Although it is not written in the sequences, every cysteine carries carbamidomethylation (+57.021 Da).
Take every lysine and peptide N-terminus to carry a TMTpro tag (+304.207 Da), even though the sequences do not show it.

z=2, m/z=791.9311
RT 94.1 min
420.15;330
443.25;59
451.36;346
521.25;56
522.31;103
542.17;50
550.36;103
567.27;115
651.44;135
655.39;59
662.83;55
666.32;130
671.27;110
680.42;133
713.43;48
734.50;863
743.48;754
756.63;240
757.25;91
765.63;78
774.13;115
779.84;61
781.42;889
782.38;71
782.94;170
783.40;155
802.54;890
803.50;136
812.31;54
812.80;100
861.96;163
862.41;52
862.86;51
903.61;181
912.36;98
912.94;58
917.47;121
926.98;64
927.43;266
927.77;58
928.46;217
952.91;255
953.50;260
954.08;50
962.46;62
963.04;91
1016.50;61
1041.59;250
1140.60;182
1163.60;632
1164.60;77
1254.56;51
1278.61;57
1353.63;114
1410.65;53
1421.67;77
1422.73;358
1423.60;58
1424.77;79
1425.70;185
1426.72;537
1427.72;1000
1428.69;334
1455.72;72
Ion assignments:
420.15,b1
443.25,y4
542.17,y5
567.27,b2
655.39,y6
666.32,b3
734.50,b10 2+
781.42,b4
782.38,b4 13C
782.94,parent-H2O 2+
802.54,y7
803.50,y7 13C
917.47,y8
1016.50,y9
1041.59,b6
1140.60,b7
1163.60,y10
1164.60,y10 13C
1254.56,b8
Ranking:
* DFVDFIVNGRP | very strong
PTMs: only the fixed ones
Theoretical neutral mass: 1581.8476 Da
Error: +0.0 ppm
Share of listed intensity explained: 40%
Neutral mass: 1581.848 Da
Order not shown by the fragments: G9-R10

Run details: The biological source of the sample is Streptomyces formicae. Sample details: material: whole-cell biomass; medium: SFM agar; time: 5 days growth. Protease for the digest: trypsin. The mass spectrometer used was Orbitrap Eclipse, with CID as the fragmentation method. Fragment masses are of low resolution, good to about 0.5 m/z.